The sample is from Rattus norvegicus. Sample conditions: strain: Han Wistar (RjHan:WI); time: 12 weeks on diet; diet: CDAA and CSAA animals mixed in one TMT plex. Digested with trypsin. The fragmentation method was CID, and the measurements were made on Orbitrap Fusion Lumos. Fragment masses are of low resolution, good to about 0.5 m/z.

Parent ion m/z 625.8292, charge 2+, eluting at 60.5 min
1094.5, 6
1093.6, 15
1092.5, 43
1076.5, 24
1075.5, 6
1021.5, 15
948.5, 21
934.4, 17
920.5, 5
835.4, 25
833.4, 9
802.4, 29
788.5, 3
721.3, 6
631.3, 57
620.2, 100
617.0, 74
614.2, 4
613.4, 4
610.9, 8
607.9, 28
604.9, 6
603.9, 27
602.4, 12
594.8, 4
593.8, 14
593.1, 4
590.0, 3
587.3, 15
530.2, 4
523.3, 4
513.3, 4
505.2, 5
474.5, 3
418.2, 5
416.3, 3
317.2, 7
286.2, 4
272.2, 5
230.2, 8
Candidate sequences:
#1 (tmt)-STSDTNLQR 99%
Modified residues: a TMT 6/10/11-plex tag on the N-terminus
Theoretical neutral mass: 1249.6465 Da
Mass error: -2.1 ppm
Matched intensity: 61%
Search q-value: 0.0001
Observed mass: 1249.644 Da
Cleavage: one end was not made by the enzyme
Fragment annotation:
| m/z | ion |
|---|---|
| 416.3 | y3 |
| 530.2 | y4 |
| 631.3 | y5 |
| 833.4 | y7 |
| 934.4 | y8 |
| 317.2 | b1 |
| 418.2 | b2 |
| 505.2 | b3 |
| 620.2 | b4 |
| 721.3 | b5 |
| 835.4 | b6 |
| 948.5 | b7 |
| 1076.5 | b8 |
| 286.2 | y2-NH3 |
| 513.3 | y4-NH3 |
| 613.4 | y5-H2O |
| 602.4 | b4-H2O |
| 920.5 | a7 |
| 617.0 | parent-H2O²⁺ |